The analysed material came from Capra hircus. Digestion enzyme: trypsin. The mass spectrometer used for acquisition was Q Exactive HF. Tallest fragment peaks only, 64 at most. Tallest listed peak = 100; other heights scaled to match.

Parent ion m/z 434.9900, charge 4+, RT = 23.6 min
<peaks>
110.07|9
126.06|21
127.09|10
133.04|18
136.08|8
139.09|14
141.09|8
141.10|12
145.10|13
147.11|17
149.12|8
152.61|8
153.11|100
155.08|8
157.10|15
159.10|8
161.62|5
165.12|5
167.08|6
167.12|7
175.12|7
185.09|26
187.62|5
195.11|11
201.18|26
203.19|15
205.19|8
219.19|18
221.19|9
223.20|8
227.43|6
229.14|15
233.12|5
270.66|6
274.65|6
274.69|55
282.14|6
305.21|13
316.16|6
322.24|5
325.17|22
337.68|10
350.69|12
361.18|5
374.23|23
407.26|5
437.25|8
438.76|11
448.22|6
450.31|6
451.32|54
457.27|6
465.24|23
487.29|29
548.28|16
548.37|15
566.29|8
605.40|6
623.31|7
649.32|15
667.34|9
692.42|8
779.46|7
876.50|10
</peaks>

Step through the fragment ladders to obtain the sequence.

For precursor m/z 434.9900 and charge 4+: neutral mass 1735.931 Da.

y series read C-terminus first; origin at water plus a proton (19.018):
y1 451.32: +432.30 = K(+304.21)
y2 548.37: +97.05 = P
y3 605.40: +57.03 = G
y4 692.42: +87.02 = S
y5 779.46: +87.04 = S
y6 876.50: +97.04 = P
Step from the last y ion to MH+: 860.44 = an unassigned stretch

b series, read from the N-terminus, starting from a proton (1.007):
b1 465.24: +464.23 = C(+57.02) with the terminal +304.21
b2 566.29: +101.05 = T
b3 667.34: +101.05 = T

Given the precursor mass, the b ion at 667.34 and the y ion at 876.50 break bonds that are 194.11 apart: possibly P + P

From these steps alone: [iTRAQ8plex]-C[Carbamidomethyl]TT{194.11}PSSGPK[iTRAQ8plex].

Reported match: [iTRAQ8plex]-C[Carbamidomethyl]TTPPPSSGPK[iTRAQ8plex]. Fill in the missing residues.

PP weighs 194.106, for the gap of 194.11.
Calculated mass 1735.939 Da; observed 1735.931 Da.

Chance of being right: 99%
Assigned peaks:
133.04,imm(C(cam))
274.69,y2²⁺
282.14,internal-PPS
305.21,whole tag
437.25,a1
438.76,y6²⁺
451.32,y1
465.24,b1
487.29,y7²⁺
548.28,b2-H2O
548.37,y2
566.29,b2
605.40,y3
649.32,b3-H2O
667.34,b3
692.42,y4
779.46,y5
876.50,y6